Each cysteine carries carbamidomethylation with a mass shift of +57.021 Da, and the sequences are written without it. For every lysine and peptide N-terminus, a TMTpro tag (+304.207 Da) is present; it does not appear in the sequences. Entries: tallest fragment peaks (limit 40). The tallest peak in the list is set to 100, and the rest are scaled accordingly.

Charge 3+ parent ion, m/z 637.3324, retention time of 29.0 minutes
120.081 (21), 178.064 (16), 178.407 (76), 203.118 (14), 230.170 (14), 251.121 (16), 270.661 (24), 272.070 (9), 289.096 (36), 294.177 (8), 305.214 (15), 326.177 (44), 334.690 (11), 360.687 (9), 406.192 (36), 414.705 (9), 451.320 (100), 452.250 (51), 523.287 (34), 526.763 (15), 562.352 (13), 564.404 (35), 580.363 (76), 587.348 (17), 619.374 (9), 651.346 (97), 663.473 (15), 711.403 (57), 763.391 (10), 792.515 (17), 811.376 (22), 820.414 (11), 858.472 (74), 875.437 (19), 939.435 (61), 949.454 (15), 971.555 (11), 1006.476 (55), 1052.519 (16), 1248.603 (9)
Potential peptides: {"M(+15.99)AQCQIFMEK": "99%"}
PTMs: oxidation on M1 | Backbone bonds with an ion: 9 of 9 | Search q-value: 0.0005 | Protein: Retrotransposon-derived protein PEG10 (PEG10, Q86TG7) | Position in protein: 97-106 | Observed mass: 1908.975 Da | Order not fixed by the main ion series: none
What each peak is: 451.320 y1, 651.346 b3, 580.363 y2, 858.472 y4, 939.435 b5, 711.403 y3, 452.250 b1, 289.096 internal QC, 523.287 b2, 811.376 b4, 120.081 imm. F, 875.437 b5-CH4SO, 587.348 b3-CH4SO, 1052.519 b6, 305.214 whole tag, 562.352 y2-H2O, 971.555 y5

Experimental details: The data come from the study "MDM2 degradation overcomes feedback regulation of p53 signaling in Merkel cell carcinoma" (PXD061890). Sample species: Homo sapiens. The digest was prepared with trypsin. Instrument: Orbitrap Fusion Lumos; fragmentation: HCD.